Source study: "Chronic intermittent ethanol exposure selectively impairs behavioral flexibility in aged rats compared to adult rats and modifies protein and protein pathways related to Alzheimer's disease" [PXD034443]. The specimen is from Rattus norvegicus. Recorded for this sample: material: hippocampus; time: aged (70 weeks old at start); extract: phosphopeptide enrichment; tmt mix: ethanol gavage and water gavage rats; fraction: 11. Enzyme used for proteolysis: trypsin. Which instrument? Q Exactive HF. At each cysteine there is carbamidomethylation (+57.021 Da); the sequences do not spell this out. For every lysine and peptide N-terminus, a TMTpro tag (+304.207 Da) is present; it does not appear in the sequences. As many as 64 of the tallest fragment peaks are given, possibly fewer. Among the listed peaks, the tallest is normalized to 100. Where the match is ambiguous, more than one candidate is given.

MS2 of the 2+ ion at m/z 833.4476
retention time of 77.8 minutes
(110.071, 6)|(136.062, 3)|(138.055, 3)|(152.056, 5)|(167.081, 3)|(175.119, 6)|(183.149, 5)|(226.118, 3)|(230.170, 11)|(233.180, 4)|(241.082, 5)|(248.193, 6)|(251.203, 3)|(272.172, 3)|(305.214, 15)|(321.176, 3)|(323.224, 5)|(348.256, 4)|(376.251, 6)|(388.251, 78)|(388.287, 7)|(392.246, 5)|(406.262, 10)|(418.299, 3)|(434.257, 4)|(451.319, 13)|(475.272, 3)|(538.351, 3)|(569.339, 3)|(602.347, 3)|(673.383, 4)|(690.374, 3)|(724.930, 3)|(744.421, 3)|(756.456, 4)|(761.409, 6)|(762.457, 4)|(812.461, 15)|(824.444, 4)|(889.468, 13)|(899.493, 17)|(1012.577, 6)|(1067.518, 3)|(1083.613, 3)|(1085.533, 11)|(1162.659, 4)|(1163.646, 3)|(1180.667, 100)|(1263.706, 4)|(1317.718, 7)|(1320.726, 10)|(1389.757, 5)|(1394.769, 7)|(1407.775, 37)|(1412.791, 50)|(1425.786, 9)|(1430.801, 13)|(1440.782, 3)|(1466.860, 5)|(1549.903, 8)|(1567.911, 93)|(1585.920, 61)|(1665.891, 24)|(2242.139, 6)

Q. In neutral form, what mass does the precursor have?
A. It comes to 1664.881 Da, via (m/z − 1.00728) × 2.

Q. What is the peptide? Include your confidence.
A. T[+79.9663]PALSPQRPLTT (0.99)

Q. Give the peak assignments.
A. 305.21: intact tag; 569.34: y5-18; 724.93: b11-98^2; 756.46: b5-98; 812.46: y7; 824.44: prec-18^2; 899.49: y8; 1012.58: y9; 1083.61: y10; 1162.66: y11-18; 1163.65: y11-17; 1180.67: y11; 1665.89: prec